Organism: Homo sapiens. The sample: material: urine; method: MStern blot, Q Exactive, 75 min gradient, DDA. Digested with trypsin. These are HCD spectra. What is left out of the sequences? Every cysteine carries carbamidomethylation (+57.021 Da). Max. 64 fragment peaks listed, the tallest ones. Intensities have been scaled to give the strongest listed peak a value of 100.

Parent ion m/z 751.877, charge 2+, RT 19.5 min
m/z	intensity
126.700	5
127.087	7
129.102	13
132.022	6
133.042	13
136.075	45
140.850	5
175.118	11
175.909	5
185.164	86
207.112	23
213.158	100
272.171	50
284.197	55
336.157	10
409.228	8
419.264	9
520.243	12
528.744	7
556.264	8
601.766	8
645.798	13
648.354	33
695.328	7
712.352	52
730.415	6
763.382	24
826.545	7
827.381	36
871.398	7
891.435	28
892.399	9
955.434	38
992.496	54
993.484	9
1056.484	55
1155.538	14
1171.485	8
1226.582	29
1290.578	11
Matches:
1. LVAYTQDGVM(ox)HPR, very high, 99%
Mods: oxidation on M10; Chemical formula: C65H103N19O20S; Monoisotopic mass: 1501.7347 Da; Bond coverage: 11 of 12; Protein: Hemicentin-1 (HMCN1, Q96RW7); Precursor neutral mass: 1501.739 Da
What each peak is: 136.075 [imm(Y)]; 175.118 [y1]; 185.164 [a2]; 213.158 [b2]; 272.171 [y2]; 284.197 [b3]; 409.228 [y3]; 528.744 [y9^2+]; 556.264 [y4]; 601.766 [y10-NH3^2+]; 645.798 [y11^2+]; 648.354 [y6-CH4SO]; 695.328 [y12^2+]; 712.352 [y6]; 763.382 [y7-CH4SO]; 827.381 [y7]; 891.435 [y8-CH4SO]; 955.434 [y8]; 1056.484 [y9]; 1226.582 [y11-CH4SO]; 1290.578 [y11]